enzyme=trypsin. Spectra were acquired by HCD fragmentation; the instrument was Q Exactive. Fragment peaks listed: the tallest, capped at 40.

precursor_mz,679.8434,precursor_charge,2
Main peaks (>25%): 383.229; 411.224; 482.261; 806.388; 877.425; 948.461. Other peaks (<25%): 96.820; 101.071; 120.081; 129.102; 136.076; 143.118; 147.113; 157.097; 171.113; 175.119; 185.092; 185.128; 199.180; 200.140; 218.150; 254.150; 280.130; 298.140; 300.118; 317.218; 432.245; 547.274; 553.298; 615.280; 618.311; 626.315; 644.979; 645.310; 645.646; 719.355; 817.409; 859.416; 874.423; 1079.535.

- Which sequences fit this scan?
  [Gln->pyro-Glu]-QSVLAASTADDVAK (secure)

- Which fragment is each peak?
  y1 147.113, y2 218.150, y3 317.218, y4 432.245, y5 547.274, y6 618.311, y7 719.355, y8 806.388, y9 877.425, y10 948.461, b3 298.140, b4 411.224, b5 482.261, b6 553.298, y1-H2O 129.102, y2-H2O 200.140, y9-H2O 859.416, b3-H2O 280.130, a4 383.229, internal VA-CO 143.118, internal VA 171.113, internal LA 185.128, Imm-Q 101.071

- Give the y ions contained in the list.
  y1, y2, y3, y4, y5, y6, y7, y8, y9 and y10.

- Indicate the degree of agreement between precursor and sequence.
  theoretical_mz=679.8435; error=-0.2 ppm.

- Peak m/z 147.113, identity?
  m/z: 147.113 | Ion: y1 | Description: the last residue (K), charge 1+

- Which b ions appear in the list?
  b3, b4, b5 and b6.